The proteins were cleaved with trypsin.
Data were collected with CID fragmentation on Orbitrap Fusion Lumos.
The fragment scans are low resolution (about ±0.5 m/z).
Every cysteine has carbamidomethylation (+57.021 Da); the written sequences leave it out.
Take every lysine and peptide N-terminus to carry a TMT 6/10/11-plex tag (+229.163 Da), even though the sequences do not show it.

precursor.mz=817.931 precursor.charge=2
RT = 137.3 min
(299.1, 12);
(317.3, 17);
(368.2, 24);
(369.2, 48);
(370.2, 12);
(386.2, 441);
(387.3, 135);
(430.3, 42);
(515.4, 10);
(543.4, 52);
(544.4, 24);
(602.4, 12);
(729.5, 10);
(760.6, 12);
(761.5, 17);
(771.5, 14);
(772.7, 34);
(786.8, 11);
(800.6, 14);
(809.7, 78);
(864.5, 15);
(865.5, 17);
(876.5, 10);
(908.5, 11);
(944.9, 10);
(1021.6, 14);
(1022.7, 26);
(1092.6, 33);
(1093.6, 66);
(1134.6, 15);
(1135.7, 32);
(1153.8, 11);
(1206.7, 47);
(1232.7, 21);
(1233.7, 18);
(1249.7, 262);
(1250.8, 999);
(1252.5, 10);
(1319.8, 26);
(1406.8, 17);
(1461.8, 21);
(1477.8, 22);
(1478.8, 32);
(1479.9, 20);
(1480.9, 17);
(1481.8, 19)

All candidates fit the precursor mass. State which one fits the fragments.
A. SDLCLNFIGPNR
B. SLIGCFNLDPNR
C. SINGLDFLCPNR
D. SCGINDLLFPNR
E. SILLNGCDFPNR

It's B: SLIGCFNLDPNR. Number of matched b and y ions: 4 for A, 9 for B, 5 for C, 5 for D and 7 for E.

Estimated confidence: 99%
Peak identities: 317.3 = b1, 368.2 = y3-H2O, 369.2 = y3-NH3, 370.2 = y3-NH3 13C, 386.2 = y3, 387.3 = y3 13C, 430.3 = b2, 515.4 = a3, 543.4 = b3, 544.4 = b3 13C, 1092.6 = y9, 1134.6 = b8, 1232.7 = b9-NH3, 1233.7 = b9-NH3 13C, 1249.7 = b9